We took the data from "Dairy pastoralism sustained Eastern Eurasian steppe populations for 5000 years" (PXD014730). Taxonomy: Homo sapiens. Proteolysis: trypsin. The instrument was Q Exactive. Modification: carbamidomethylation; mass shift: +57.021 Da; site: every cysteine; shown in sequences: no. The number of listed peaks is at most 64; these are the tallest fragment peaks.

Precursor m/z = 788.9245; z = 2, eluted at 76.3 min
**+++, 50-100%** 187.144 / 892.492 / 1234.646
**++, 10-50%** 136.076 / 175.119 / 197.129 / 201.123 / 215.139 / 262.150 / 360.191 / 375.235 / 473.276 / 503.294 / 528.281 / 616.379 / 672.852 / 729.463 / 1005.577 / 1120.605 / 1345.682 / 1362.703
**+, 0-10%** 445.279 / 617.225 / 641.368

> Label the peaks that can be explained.
* 175.12 = y1
* 187.14 = a2
* 197.13 = b2-H2O
* 201.12 = int LS
* 215.14 = b2
* 262.15 = y2
* 375.24 = y3
* 503.29 = y4
* 616.38 = y5
* 672.85 = y11-H2O^2
* 729.46 = y6
* 892.49 = y7
* 1005.58 = y8
* 1120.61 = y9
* 1234.65 = y10
* 1345.68 = y11-NH3
* 1362.70 = y11

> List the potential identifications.
TIQNDIM(+31.99)LLQLSR
Confidence: probable

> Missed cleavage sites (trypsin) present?
No.